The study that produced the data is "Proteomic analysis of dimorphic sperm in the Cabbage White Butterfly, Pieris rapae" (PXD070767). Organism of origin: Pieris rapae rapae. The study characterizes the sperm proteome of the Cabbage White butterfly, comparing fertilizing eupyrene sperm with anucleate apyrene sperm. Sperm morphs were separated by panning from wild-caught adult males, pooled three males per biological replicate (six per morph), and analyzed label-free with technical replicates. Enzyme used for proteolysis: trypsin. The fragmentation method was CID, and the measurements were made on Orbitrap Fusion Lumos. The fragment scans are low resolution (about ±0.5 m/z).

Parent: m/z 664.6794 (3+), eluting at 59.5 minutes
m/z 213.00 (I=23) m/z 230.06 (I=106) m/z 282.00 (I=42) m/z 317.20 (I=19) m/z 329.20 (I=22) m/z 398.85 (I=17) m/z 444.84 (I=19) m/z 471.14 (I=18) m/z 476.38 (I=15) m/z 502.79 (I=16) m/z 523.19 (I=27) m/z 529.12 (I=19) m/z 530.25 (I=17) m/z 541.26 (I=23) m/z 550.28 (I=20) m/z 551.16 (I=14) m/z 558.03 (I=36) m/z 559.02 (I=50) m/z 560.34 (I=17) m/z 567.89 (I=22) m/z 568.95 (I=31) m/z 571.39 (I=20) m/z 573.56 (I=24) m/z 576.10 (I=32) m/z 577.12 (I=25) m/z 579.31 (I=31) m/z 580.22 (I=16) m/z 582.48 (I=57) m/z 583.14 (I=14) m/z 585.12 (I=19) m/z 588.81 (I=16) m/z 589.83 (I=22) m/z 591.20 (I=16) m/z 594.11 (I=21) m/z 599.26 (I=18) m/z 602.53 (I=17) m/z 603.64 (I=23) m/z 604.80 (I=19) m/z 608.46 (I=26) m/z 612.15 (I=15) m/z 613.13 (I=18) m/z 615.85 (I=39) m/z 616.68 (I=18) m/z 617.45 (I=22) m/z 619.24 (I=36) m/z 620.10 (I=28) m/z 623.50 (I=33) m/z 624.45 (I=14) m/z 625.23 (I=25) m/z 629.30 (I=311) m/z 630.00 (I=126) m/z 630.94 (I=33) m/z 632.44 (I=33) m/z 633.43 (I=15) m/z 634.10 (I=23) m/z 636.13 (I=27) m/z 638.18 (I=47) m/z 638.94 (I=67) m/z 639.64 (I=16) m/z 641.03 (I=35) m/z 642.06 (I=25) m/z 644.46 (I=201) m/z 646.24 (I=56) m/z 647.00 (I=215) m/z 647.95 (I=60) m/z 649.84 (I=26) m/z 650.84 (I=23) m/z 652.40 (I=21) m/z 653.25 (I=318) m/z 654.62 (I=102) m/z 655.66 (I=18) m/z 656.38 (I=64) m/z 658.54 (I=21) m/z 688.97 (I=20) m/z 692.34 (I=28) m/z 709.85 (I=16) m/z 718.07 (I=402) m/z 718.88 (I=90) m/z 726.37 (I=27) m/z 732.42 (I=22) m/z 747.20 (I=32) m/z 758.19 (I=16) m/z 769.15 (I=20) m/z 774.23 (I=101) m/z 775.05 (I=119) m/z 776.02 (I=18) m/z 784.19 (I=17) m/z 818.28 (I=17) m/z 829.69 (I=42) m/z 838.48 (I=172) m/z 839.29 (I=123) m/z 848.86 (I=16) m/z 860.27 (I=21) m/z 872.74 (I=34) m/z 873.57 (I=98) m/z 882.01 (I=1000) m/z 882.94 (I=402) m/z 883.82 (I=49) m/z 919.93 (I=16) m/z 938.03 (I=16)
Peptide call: TQSQIFGNDLTQTNLRR [45%]; alternatively TQSQLFGNDLTQTNLRR [45%]
Measured neutral mass: 1991.016 Da
What each peak is, taking the likeliest candidate:
y10(2+): 615.85
y11(2+): 644.46
y13(2+): 774.23
y14(2+): 838.48
y15(2+): 882.01
b2: 230.06
y12(2+) or b13(2+): 718.07